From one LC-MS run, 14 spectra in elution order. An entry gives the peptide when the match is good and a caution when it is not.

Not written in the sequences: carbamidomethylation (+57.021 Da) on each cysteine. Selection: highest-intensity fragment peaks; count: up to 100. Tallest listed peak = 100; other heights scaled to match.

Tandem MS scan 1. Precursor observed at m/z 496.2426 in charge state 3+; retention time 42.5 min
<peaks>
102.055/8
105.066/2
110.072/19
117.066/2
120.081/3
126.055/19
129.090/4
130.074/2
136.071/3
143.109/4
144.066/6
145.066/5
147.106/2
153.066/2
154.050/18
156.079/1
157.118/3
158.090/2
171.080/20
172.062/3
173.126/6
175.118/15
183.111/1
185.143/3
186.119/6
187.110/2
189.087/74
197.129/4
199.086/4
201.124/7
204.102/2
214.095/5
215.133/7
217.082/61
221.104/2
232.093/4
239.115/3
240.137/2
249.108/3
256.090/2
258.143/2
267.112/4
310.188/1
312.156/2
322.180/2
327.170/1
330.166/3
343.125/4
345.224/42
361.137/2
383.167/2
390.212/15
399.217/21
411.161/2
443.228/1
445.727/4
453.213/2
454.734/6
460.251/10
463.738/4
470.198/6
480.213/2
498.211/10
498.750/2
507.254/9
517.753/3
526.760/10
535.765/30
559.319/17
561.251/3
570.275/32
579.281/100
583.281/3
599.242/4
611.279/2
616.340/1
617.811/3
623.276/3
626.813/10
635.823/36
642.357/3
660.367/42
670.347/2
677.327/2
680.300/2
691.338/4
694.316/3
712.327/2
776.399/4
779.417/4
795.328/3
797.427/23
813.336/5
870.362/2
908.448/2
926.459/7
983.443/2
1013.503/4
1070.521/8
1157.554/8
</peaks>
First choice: SEISGSEHTVDGIR, 0.99
Monoisotopic mass: 1485.7059 Da | Precursor mass error: +0.0 ppm | Explained intensity: 73% | Source protein: Carbonic anhydrase 6 (CA6, P23280)
Assignments: {"579.281": "y11 2+", "189.087": "a2", "217.082": "b2", "345.224": "y3", "660.367": "y6", "635.823": "y12 2+", "570.275": "y11-H2O 2+", "535.765": "y10 2+", "797.427": "y7", "399.217": "y7 2+", "110.072": "H immonium", "559.319": "y5", "390.212": "y7-H2O 2+", "175.118": "y1", "460.251": "y4", "526.760": "y10-H2O 2+", "626.813": "y12-H2O 2+", "507.254": "y9 2+", "1157.554": "y11", "1070.521": "y10", "102.055": "E immonium", "201.124": "int IS", "454.734": "y8-H2O 2+", "463.738": "y8 2+", "779.417": "y7-H2O", "691.338": "y13-H2O 2+", "232.093": "int SGS", "1013.503": "y9", "561.251": "b6", "239.115": "int HT", "330.166": "b3", "642.357": "y6-H2O", "312.156": "b3-H2O", "158.090": "y1-NH3", "361.137": "int SGSE", "411.161": "int GSEH", "221.104": "int HT-H2O", "258.143": "int ISG", "443.228": "y4-NH3", "183.111": "int IS-H2O"}

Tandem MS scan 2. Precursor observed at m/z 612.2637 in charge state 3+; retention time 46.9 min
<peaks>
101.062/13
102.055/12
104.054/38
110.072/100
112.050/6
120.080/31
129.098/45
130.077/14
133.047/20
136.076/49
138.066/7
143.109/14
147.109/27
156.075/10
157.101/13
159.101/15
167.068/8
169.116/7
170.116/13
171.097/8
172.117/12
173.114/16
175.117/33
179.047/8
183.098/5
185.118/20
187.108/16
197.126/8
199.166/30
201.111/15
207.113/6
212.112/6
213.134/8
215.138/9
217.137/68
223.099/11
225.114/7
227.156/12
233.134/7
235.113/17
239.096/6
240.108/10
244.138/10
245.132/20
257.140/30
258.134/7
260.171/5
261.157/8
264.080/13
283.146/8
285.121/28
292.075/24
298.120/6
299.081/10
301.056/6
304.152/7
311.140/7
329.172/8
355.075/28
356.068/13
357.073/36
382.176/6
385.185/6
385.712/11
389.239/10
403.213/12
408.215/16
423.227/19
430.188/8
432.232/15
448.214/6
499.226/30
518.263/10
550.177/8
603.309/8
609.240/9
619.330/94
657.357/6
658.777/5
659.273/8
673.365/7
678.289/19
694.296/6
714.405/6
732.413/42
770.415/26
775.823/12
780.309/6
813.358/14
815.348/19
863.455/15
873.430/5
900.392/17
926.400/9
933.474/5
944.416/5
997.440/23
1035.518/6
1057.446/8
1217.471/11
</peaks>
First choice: HFYAVCNQHCDIDR, 0.95
Monoisotopic mass: 1833.7675 Da | Precursor mass error: +1.0 ppm | Explained intensity: 23% | Source protein: Mucin-5B (MUC5B, Q9HC84)
Assignments: {"110.072": "H immonium", "136.076": "Y immonium", "175.117": "y1", "120.080": "F immonium", "257.140": "a2", "815.348": "y6", "678.289": "y5", "775.823": "y12 2+", "1217.471": "y9", "518.263": "y4", "609.240": "y9 2+", "1057.446": "y8", "430.188": "b3-H2O", "659.273": "b10 2+", "382.176": "int FYA", "694.296": "y11 2+", "658.777": "y10 2+"}

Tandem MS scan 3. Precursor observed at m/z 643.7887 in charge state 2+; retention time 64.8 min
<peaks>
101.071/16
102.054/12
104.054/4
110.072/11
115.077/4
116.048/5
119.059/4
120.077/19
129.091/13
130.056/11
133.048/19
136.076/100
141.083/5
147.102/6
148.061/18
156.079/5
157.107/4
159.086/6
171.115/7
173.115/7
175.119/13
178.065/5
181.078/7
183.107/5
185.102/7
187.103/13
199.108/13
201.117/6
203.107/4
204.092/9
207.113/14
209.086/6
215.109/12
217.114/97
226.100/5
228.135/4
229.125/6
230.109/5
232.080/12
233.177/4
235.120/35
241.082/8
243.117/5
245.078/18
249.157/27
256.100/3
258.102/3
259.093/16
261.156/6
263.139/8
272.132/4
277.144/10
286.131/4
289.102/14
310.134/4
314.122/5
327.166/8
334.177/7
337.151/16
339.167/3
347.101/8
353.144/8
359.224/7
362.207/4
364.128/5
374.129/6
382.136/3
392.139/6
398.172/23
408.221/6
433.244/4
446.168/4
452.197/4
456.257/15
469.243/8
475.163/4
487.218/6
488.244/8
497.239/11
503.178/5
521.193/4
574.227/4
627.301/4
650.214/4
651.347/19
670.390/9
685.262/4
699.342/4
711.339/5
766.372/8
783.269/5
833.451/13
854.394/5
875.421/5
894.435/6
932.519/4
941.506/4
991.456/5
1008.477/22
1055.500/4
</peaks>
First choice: YAYVVDACQPT, 0.55
Assignments: {"136.076": "Y immonium", "217.114": "y2", "398.172": "b3", "101.071": "Q immonium", "207.113": "a2", "199.108": "y2-H2O", "102.054": "y1-H2O", "497.239": "b4", "469.243": "a4", "327.166": "y3-H2O", "347.101": "int DAC", "334.177": "int AYV", "711.339": "b6", "433.244": "int AYVV", "475.163": "int DACQ", "362.207": "int YVV", "446.168": "int VDAC"}

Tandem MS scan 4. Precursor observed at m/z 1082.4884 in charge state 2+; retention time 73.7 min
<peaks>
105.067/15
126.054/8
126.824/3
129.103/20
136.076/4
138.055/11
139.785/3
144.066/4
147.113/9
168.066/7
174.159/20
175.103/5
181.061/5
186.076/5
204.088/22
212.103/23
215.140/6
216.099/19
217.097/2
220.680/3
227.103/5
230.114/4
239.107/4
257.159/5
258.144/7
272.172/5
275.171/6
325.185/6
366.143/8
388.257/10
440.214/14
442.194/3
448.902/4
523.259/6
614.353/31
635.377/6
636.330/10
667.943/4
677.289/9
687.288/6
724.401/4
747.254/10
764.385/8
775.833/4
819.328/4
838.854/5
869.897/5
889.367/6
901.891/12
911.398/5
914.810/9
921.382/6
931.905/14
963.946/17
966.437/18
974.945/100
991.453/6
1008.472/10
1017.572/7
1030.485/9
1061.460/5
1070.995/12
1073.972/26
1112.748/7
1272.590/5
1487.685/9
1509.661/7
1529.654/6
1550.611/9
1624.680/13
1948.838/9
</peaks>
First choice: unassigned

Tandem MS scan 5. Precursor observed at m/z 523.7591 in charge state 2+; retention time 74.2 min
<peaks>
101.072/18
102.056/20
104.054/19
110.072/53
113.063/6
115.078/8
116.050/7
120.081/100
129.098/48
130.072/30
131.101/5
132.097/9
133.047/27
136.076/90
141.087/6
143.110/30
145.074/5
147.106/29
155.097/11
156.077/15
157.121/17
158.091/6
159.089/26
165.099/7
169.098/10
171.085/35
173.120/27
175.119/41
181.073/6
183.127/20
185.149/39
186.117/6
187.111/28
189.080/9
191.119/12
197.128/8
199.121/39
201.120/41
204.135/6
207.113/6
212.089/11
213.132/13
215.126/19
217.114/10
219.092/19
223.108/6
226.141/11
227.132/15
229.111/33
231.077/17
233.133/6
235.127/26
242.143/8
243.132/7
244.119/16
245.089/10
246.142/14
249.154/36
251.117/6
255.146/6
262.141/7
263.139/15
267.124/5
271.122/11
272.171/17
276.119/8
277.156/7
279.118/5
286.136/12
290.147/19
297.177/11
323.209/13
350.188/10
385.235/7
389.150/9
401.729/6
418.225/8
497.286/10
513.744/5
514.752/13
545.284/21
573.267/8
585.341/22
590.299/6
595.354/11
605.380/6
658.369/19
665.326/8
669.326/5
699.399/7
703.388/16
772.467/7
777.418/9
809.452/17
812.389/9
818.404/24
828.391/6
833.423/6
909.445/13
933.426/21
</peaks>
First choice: LDCLCIPR, 0.90
Monoisotopic mass: 1045.5049 Da | Precursor mass error: -1.2 ppm | Explained intensity: 13% | Source protein: Alpha-1-acid glycoprotein 2 (ORM2, P19652)
Assignments: {"175.119": "y1", "201.120": "a2", "818.404": "y6", "545.284": "y4", "933.426": "y7", "658.369": "y5", "272.171": "y2", "514.752": "precursor-H2O 2+", "389.150": "b3", "158.091": "y1-NH3", "255.146": "y2-NH3"}

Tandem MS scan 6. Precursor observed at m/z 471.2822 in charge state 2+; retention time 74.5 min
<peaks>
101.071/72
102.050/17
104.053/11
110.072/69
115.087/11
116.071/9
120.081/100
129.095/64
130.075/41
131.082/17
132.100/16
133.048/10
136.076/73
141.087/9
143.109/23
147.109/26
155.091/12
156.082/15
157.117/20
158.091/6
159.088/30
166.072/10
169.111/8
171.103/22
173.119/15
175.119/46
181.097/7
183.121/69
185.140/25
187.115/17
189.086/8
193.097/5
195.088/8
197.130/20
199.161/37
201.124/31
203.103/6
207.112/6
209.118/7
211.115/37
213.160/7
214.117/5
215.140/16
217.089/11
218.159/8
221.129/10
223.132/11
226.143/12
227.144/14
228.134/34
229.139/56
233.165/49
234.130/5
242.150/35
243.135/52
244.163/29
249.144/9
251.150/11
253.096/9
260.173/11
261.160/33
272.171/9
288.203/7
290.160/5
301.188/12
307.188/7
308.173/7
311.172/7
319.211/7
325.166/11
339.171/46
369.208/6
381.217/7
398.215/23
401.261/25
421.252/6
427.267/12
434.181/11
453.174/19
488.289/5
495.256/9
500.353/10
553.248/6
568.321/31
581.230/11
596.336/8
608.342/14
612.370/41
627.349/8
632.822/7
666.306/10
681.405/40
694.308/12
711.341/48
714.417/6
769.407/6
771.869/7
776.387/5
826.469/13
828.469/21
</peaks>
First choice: LFLGIHGGK, 0.55
Assignments: {"120.081": "F immonium", "110.072": "H immonium", "233.165": "a2", "681.405": "b6", "261.160": "b2", "568.321": "y6", "398.215": "y4", "828.469": "y8"}

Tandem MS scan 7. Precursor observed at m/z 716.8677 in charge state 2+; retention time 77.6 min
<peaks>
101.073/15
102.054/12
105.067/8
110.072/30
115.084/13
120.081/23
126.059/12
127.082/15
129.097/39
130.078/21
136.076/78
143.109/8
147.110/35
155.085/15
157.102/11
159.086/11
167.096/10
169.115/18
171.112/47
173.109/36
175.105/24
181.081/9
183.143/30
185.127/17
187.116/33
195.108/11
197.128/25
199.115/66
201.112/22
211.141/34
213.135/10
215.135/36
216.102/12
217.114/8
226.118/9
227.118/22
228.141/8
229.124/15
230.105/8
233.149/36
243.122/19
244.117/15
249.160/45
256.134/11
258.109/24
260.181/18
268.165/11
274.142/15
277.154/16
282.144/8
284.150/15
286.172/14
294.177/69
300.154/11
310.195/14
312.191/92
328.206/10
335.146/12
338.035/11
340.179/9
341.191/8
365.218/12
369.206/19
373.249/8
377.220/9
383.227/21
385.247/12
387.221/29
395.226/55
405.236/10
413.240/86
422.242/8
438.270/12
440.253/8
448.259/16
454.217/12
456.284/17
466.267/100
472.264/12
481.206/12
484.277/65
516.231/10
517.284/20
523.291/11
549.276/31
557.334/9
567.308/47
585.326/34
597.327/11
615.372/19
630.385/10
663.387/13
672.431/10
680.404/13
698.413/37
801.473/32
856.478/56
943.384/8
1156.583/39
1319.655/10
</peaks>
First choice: IYGNEPEIGEALK, 0.45
Assignments: {"136.076": "Y immonium", "856.478": "y8", "249.160": "a2", "1156.583": "y11", "277.154": "b2", "102.054": "E immonium", "1319.655": "y12", "630.385": "y6"}

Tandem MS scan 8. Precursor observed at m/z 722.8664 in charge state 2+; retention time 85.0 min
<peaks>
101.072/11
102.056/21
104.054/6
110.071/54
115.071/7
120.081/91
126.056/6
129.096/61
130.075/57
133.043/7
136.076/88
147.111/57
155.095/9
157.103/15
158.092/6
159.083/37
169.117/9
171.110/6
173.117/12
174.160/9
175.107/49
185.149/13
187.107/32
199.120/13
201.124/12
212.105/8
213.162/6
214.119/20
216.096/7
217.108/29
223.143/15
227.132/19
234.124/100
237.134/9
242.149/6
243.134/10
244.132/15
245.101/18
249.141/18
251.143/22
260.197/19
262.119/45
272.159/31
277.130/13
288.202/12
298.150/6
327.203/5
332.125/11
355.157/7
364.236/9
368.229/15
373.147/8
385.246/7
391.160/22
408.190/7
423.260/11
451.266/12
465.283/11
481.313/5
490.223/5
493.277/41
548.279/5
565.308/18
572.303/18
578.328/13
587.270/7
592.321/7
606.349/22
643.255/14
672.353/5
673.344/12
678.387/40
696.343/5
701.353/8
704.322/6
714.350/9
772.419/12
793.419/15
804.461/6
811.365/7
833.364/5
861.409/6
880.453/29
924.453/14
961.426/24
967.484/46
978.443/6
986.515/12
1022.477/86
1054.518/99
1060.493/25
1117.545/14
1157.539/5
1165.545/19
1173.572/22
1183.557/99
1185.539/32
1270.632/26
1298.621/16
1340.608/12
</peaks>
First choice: TGLLVEQSGDYIK plus a sodium ion in place of a proton (+21.982 Da), site not determined, 0.90
Source protein: Mucin-5B (MUC5B, Q9HC84)
Assignments: {"136.076": "Y immonium", "1022.477": "b10", "147.111": "y1", "1185.539": "b11", "272.159": "b3", "1270.632": "a12", "1060.493": "y9", "961.426": "y8", "1173.572": "y10", "102.056": "E immonium", "260.197": "y2", "1298.621": "b12", "423.260": "y3", "101.072": "Q immonium", "714.350": "precursor-NH3 2+", "385.246": "b4", "704.322": "y6", "1157.539": "a11", "672.353": "y12 2+"}

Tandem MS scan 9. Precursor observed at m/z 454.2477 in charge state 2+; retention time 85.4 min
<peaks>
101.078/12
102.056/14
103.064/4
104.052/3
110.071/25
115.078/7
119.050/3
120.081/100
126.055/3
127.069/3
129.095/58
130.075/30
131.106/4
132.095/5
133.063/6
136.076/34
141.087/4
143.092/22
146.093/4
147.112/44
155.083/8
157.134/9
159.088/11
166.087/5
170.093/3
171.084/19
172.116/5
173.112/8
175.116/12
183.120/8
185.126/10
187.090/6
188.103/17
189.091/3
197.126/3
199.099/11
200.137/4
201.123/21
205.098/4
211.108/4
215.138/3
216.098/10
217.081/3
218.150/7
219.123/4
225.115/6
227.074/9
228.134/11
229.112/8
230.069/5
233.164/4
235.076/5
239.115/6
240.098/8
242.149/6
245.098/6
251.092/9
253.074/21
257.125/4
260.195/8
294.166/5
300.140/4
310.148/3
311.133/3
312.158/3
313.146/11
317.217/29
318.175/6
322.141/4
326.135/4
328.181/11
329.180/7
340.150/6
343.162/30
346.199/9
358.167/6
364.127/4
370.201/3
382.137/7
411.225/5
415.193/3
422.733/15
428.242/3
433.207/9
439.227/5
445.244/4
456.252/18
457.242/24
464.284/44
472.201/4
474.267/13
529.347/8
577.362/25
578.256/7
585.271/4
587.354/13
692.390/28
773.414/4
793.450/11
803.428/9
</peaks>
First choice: NTDIFGLK, 0.99
Monoisotopic mass: 906.4811 Da | Precursor mass error: -0.3 ppm | Explained intensity: 30% | Source protein: BPI fold-containing family A member 2 (BPIFA2, Q96DR5)
Assignments: {"120.081": "F immonium", "464.284": "y4", "147.112": "y1", "317.217": "y3", "692.390": "y6", "577.362": "y5", "188.103": "a2", "793.450": "y7", "216.098": "b2", "433.207": "int DIFG", "260.195": "y2", "445.244": "precursor-H2O 2+"}

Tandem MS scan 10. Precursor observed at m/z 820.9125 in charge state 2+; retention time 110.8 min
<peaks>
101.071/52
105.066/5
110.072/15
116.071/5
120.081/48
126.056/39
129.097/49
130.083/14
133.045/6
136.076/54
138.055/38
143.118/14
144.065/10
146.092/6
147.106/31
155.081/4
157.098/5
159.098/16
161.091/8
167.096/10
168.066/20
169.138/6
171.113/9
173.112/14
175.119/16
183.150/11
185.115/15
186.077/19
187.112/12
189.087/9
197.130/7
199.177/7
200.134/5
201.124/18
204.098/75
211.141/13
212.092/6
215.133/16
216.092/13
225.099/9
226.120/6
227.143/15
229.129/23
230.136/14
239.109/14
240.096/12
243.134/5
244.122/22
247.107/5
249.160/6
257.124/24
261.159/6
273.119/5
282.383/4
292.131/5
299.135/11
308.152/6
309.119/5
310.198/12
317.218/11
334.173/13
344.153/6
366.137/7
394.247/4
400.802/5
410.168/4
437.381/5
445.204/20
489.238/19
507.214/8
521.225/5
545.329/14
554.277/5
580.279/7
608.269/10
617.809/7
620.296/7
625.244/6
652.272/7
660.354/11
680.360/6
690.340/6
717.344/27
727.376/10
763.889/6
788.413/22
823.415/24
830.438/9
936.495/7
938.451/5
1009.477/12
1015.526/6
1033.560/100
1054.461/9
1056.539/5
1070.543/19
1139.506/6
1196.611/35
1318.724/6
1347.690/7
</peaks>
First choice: TSQQYPLYDLDLGK, 0.99
Monoisotopic mass: 1639.8094 Da | Precursor mass error: +0.7 ppm | Explained intensity: 29% | Source protein: Desmoplakin (DSP, P15924)
Assignments: {"1033.560": "y9", "136.076": "Y immonium", "101.071": "Q immonium", "1196.611": "y10", "717.344": "int PLYDLD", "823.415": "y7", "445.204": "b4", "489.238": "int PLYD", "545.329": "y5", "317.218": "y3", "299.135": "b3-H2O", "660.354": "y6", "608.269": "b5", "189.087": "b2", "161.091": "a2", "936.495": "y8"}

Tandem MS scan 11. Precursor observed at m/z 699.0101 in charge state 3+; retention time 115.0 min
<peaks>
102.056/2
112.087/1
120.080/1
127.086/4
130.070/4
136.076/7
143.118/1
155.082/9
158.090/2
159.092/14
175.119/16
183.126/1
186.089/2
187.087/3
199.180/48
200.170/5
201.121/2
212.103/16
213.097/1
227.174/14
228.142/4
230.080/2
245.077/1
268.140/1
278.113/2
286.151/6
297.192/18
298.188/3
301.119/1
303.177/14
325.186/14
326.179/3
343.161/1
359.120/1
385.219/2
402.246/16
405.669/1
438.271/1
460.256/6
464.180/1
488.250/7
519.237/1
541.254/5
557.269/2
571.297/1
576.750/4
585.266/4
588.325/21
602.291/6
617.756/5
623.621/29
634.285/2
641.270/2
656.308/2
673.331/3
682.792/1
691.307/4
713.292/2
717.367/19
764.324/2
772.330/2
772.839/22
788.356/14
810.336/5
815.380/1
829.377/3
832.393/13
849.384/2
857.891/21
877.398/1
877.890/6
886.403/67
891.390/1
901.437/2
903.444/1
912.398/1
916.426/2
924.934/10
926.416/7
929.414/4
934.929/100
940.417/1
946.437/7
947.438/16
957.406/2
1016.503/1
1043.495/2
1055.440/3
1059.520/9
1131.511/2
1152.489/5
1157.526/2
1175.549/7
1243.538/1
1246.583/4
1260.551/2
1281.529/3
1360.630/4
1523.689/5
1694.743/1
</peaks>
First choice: IIPGGIYNADLNDEWVQR + a sodium ion in place of a proton (+21.982 Da) (site open), 0.90
Source protein: Cystatin-SN (CST1, P01037)
Assignments: {"934.929": "y16 2+", "886.403": "y15 2+", "199.180": "a2", "623.621": "y16 3+", "772.839": "y12 2+", "588.325": "y4", "857.891": "y14 2+", "717.367": "y5", "175.119": "y1", "402.246": "y3", "212.103": "int PGG", "159.092": "W immonium", "227.174": "b2", "325.186": "int IPGG", "303.177": "y2", "832.393": "y6", "1059.520": "y8", "155.082": "int PG", "488.250": "int PGGIY", "926.416": "y16-NH3 2+", "946.437": "y7", "136.076": "Y immonium", "877.890": "y15-NH3 2+", "286.151": "y2-NH3", "602.291": "int PGGIYN", "929.414": "y7-NH3", "127.086": "int PG-CO", "691.307": "y11 2+", "829.377": "y13 2+", "278.113": "int YN", "102.056": "E immonium", "186.089": "int NA", "158.090": "y1-NH3", "764.324": "y12-NH3 2+", "849.384": "y14-NH3 2+", "634.285": "y10 2+", "385.219": "y3-NH3", "571.297": "y4-NH3", "245.077": "int DE", "877.398": "y15-H2O 2+", "359.120": "int NDE", "682.792": "y11-NH3 2+", "343.161": "int LND", "438.271": "b5", "112.087": "R-NH3 immonium"}

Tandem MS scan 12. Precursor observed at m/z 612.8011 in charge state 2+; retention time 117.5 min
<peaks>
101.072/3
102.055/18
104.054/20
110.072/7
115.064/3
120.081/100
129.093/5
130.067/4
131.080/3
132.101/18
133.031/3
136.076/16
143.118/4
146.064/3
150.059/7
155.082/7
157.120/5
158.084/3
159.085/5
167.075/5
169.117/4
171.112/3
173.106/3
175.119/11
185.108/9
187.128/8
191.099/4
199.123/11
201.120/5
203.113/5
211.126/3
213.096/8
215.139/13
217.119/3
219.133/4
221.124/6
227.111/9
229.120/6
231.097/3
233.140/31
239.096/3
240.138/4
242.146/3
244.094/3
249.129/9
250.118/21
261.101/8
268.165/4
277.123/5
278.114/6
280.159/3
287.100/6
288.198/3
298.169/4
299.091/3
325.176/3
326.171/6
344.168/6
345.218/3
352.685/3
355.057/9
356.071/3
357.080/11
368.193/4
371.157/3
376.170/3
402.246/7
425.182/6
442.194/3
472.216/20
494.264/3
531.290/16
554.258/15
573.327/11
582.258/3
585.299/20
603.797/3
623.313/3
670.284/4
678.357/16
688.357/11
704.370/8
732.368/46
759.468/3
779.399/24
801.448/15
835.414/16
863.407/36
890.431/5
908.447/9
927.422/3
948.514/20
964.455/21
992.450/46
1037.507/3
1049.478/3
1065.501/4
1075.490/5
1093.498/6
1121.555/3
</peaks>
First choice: AREDIFMETL, 0.99
Monoisotopic mass: 1223.5856 Da | Precursor mass error: +1.7 ppm | Explained intensity: 43% | Source protein: Zinc-alpha-2-glycoprotein (AZGP1, P25311)
Assignments: {"120.081": "F immonium", "992.450": "b8", "732.368": "b6", "863.407": "b7", "964.455": "a8", "472.216": "b4", "104.054": "M immonium", "585.299": "b5", "132.101": "y1", "102.055": "E immonium", "835.414": "a7", "215.139": "y2-H2O", "704.370": "a6", "1093.498": "b9", "1075.490": "b9-H2O", "1065.501": "a9", "603.797": "precursor-H2O 2+"}

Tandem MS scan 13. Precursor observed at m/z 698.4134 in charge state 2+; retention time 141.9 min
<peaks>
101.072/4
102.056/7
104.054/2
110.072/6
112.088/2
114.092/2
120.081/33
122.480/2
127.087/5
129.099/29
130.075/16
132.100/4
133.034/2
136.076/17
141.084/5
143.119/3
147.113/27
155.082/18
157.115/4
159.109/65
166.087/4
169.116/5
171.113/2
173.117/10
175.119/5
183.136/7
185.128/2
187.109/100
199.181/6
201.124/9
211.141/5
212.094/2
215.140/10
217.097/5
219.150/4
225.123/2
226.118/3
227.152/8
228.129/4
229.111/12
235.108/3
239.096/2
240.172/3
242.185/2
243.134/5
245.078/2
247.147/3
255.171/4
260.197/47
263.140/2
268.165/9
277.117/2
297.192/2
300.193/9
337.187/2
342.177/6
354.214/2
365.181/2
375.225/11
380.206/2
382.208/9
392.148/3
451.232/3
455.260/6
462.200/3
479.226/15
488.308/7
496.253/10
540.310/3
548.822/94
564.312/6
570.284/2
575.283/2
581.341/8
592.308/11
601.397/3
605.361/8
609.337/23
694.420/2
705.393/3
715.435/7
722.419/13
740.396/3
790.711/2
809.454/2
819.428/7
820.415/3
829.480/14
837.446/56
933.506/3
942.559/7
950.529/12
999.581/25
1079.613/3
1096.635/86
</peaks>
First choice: SVIPGLNNIIDIK, 0.99
Monoisotopic mass: 1394.8133 Da | Precursor mass error: -0.8 ppm | Explained intensity: 52% | Source protein: BPI fold-containing family A member 1 (BPIFA1, Q9NP55)
Assignments: {"187.109": "b2", "548.822": "y10 2+", "1096.635": "y10", "260.197": "y2", "147.113": "y1", "999.581": "y9", "609.337": "int PGLNNI", "155.082": "int PG", "829.480": "y7", "375.225": "y3", "496.253": "int PGLNN", "268.165": "int IPG", "300.193": "b3", "382.208": "int PGLN", "605.361": "y11 2+", "488.308": "y4", "715.435": "y6", "942.559": "y8", "342.177": "int LNN", "455.260": "int LNNI", "127.087": "int PG-CO", "540.310": "y10-NH3 2+", "601.397": "y5", "143.119": "int GL-CO", "1079.613": "y10-NH3", "171.113": "int GL", "242.185": "y2-H2O"}

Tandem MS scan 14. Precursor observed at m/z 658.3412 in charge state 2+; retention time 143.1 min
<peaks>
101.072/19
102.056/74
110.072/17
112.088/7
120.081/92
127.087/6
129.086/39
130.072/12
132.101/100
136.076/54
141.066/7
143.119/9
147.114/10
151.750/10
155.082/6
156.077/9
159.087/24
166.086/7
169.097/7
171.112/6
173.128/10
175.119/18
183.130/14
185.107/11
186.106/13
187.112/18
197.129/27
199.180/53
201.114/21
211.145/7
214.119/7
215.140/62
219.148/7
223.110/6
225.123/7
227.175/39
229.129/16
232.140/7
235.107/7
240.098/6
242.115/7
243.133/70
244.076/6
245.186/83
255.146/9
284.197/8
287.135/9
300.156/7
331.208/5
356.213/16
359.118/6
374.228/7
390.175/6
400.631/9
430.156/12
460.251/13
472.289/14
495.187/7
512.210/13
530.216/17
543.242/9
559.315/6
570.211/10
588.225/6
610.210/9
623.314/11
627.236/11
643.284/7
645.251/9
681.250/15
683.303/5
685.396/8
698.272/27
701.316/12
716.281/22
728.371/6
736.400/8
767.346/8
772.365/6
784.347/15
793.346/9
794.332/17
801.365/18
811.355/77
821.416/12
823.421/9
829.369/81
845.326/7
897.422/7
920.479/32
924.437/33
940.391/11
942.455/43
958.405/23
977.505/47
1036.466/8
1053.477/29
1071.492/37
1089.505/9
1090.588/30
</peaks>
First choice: GAGTNEDALIEIL, 0.99
Monoisotopic mass: 1314.6667 Da | Precursor mass error: +0.9 ppm | Explained intensity: 40% | Source protein: Annexin A3 (ANXA3, P12429)
Assignments: {"132.101": "y1", "245.186": "y2", "829.369": "b9", "811.355": "b9-H2O", "102.056": "E immonium", "942.455": "b10", "227.175": "y2-H2O", "1071.492": "b11", "924.437": "b10-H2O", "1053.477": "b11-H2O", "698.272": "b8-H2O", "716.281": "b8", "101.072": "a2", "530.216": "b6", "356.213": "y3-H2O", "512.210": "b6-H2O", "430.156": "int NEDA", "627.236": "b7-H2O", "287.135": "b4", "645.251": "b7", "374.228": "y3", "300.156": "int DAL", "359.118": "int NED"}

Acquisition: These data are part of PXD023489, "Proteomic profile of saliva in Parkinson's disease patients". The sample was sourced from Homo sapiens. Sample details: material: saliva. enzyme=trypsin. Instrument of acquisition: Q Exactive.